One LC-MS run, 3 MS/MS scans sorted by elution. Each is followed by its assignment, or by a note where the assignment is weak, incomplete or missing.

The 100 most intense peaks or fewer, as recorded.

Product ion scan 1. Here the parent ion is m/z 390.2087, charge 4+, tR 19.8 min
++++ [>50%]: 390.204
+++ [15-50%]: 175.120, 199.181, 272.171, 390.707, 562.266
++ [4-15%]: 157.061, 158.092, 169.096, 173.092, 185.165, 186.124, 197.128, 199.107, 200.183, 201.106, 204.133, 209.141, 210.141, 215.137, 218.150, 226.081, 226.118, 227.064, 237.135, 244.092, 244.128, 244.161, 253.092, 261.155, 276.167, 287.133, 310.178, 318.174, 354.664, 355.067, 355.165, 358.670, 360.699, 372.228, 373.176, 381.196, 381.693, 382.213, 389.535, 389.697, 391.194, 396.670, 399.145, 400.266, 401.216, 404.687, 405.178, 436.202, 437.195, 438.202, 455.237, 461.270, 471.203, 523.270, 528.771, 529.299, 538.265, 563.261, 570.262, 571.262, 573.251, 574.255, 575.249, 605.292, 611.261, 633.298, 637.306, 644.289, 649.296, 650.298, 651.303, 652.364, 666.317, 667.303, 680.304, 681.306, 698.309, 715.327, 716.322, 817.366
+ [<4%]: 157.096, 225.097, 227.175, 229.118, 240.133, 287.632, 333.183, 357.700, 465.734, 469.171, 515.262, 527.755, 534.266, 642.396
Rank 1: GKVNNC(+57.02)DKLEKPR
Conf.: probable
Modified residues: carbamidomethylation on C6; Species: Bombyx mori
Peak identities:
y1-NH3	158.092
b2-NH3	169.096
y1	175.120
b2	186.124
y2	272.171
b4-NH3	382.213
y3	400.266
b9++	515.262
y8++	523.270
y4	529.299
y5	642.396

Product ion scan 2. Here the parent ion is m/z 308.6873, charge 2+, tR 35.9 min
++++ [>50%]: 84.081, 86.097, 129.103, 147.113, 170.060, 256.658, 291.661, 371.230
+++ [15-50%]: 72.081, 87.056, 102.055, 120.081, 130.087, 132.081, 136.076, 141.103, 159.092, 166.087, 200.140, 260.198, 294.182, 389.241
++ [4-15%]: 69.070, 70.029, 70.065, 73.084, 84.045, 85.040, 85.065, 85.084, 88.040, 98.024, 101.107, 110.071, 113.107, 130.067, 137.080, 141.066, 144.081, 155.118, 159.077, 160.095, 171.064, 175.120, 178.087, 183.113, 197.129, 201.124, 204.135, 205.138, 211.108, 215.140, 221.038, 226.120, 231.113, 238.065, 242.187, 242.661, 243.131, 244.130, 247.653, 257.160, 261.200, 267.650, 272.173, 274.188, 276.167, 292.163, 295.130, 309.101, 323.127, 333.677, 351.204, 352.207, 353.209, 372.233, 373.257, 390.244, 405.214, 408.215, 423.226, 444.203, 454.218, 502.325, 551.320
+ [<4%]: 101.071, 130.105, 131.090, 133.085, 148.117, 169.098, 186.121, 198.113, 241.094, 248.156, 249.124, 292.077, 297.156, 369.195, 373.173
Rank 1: not identified

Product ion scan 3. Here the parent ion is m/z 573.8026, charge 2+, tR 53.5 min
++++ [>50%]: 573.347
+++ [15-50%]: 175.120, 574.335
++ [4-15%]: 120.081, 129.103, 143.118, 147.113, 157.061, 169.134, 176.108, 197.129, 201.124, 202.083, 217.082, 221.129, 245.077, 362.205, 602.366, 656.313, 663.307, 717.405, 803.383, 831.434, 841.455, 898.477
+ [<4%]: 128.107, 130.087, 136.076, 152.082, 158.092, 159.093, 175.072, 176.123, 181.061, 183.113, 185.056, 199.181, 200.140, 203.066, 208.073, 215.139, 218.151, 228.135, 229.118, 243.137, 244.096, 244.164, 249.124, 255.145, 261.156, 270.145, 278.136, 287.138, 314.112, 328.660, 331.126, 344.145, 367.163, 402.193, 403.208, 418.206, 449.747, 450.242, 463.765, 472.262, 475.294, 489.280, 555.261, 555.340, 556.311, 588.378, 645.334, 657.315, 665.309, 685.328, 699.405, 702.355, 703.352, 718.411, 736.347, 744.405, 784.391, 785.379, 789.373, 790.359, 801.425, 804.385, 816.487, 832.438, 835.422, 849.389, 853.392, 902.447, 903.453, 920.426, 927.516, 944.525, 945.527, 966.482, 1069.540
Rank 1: SDQVEILTNK
Conf.: secure
Modified residues: none
Peak identities:
y1-H2O	129.103
y1-NH3	130.087
y1	147.113
a2	175.072
b2-H2O	185.056
b2	203.066
y2	261.156
b3	331.126
y3	362.205
y8-H2O++	463.765
y4	475.294
y5	588.378
y6-H2O	699.405
y6	717.405
y6 isotope	718.411
y7	816.487
y8-NH3	927.516
y8	944.525
y8 isotope	945.527

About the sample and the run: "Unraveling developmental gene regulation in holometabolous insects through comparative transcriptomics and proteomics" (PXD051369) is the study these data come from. The sample is from Bombyx mori. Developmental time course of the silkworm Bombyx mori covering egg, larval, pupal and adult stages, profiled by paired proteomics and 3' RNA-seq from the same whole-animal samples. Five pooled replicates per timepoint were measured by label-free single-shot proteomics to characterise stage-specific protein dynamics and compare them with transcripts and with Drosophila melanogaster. The sample: material: whole animal; time: pupa, day 3 post-pupation; stage: pupa. For digestion, trypsin was used. Measured on Orbitrap Exploris 480 (HCD).